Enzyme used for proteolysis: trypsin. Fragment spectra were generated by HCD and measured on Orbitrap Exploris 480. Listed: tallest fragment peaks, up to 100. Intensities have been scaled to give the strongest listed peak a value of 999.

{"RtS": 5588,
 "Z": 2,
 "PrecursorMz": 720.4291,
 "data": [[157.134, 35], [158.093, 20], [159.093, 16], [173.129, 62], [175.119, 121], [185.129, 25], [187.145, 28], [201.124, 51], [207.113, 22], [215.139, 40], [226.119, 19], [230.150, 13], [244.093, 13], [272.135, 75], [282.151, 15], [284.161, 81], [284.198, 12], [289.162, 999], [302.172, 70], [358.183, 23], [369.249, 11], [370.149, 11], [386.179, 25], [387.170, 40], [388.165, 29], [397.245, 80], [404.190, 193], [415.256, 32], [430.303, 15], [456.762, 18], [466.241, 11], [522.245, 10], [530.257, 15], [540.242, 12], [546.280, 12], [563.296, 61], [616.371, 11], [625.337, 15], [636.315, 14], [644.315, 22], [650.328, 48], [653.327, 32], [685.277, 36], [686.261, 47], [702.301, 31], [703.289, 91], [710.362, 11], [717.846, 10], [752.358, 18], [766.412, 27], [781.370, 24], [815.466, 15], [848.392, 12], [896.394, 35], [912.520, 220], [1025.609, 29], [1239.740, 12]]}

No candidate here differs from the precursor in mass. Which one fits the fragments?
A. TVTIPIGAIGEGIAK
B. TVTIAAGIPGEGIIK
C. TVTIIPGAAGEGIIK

Answer: C

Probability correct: 0.99
Identified fragments:
y10: 912.520
b3-18: 284.161
b4-18: 397.245
b3: 302.172
a2: 173.129
b2: 201.124
b4: 415.256
y11: 1025.609
int(PGA): 226.119
y10(2+): 456.762
y9: 815.466
y4: 430.303
int(GEG): 244.093
y13: 1239.740
y6: 616.371
Likely also present: AIVM(ox)AHAPDHVEFSVSFQDMSPQYR (4+, m/z 720.34): y1 175.119, b2 185.129, b3 284.198, y3 466.241, y4 563.296, y5 650.328, y6 781.370, y7 896.394